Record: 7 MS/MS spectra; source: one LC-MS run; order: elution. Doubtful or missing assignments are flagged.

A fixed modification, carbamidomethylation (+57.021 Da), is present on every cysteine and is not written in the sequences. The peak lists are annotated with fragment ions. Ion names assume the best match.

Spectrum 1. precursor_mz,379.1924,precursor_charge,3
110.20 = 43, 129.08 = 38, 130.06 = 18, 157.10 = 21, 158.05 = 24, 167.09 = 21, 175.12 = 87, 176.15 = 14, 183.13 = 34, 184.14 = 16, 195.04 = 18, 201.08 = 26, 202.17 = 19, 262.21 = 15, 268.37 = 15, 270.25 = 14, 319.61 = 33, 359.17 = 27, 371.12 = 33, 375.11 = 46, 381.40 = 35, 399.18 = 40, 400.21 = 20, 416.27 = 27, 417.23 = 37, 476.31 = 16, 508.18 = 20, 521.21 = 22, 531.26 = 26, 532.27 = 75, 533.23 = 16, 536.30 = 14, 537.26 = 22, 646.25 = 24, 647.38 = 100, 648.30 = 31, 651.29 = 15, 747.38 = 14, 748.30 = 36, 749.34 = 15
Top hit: not identified

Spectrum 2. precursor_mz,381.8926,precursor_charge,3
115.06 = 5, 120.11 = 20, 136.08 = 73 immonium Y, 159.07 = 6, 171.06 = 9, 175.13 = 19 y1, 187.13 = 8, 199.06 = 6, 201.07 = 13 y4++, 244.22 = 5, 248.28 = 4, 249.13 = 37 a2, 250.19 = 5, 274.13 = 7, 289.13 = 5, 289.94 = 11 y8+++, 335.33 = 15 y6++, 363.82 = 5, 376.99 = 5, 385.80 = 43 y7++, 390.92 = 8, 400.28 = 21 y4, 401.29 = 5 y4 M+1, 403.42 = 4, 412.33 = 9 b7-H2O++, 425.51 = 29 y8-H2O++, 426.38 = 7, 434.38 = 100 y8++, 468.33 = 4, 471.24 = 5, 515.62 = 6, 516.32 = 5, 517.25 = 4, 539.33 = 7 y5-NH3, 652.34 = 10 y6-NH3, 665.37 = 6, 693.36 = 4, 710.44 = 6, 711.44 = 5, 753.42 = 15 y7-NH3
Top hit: LYPTIRPGAR
Reliability: fairly high
Also possible: -
Formula: C52H86N16O13
Calculated monoisotopic mass: 1142.6560 Da
Bonds covered: 5 of 9
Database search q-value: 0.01

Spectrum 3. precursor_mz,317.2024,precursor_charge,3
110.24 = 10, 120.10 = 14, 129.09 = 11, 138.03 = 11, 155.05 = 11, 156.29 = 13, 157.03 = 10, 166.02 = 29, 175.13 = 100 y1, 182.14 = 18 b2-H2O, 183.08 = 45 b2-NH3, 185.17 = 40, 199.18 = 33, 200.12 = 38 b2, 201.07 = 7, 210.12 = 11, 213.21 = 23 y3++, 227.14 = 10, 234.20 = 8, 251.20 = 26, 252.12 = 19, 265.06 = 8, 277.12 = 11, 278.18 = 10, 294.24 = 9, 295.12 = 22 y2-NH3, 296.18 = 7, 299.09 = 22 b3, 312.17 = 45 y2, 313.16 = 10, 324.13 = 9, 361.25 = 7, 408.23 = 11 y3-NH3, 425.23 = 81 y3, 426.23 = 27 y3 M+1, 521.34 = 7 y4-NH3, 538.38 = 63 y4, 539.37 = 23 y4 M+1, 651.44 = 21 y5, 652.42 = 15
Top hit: AQVLILHR
Reliability: fairly high
Also possible: -
Formula: C43H76N14O10
Calculated monoisotopic mass: 948.5869 Da
Bonds covered: 6 of 7
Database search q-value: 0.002

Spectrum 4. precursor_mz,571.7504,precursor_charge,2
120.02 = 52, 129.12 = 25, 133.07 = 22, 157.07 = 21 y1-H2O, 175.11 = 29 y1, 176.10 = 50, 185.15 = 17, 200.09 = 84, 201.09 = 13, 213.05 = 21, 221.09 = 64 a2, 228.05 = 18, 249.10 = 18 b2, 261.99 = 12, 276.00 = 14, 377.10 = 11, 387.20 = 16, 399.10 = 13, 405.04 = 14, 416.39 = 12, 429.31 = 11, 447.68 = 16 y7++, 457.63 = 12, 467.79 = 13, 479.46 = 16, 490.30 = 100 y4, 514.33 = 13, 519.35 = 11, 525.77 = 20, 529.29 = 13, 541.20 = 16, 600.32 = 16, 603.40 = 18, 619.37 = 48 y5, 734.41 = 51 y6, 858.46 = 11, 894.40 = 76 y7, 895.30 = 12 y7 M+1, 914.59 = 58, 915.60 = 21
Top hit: FTCDEPFAR
Reliability: fairly high
Also possible: -
Formula: C50H71N13O16S
Calculated monoisotopic mass: 1141.4862 Da
Bonds covered: 5 of 8
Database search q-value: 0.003
From protein: histidine kinase (N4G62_11140, A0ABU5LRL4)

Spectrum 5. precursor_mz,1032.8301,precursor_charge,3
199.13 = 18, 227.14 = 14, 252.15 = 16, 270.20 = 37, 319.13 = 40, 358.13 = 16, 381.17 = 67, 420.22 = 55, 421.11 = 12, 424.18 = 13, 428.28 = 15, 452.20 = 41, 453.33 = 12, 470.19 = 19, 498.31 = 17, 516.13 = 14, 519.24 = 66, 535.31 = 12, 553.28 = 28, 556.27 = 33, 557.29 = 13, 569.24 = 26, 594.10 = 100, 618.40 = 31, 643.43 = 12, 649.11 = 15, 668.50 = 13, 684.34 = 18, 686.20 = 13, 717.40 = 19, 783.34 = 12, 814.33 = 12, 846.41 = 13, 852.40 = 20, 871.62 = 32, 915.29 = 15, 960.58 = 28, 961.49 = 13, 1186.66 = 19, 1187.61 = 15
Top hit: unidentified

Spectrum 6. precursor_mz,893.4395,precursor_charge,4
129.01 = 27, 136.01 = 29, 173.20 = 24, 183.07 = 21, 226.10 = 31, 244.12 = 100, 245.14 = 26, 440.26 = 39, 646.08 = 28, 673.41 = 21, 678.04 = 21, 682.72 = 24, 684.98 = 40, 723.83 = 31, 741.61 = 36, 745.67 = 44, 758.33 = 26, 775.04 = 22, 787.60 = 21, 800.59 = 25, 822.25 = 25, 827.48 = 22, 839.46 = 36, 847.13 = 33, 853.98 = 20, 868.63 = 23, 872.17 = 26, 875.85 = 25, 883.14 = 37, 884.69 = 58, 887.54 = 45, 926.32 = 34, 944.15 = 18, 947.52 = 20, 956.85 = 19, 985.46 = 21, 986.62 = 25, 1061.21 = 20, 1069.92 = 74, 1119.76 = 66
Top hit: unassigned

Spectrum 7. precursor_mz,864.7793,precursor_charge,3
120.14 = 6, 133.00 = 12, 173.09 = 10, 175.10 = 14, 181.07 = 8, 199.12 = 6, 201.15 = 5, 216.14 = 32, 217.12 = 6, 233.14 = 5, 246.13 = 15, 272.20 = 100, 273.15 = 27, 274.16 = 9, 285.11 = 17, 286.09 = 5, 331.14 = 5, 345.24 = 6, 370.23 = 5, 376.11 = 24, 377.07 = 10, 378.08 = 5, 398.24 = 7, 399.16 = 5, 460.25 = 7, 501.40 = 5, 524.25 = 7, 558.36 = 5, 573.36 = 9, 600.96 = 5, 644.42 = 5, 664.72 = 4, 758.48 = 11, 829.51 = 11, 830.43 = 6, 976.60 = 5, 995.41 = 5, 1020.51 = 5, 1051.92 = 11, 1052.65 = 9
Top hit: unassigned

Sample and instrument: Organisms in this study: Rhizobium sp. Leaf68 and Sphingomonas sp. Leaf257. Protein cleavage by trypsin. Acquisition details: instrument Orbitrap Fusion, fragmentation HCD. Low-resolution MS/MS; allow 0.5 m/z on fragment masses.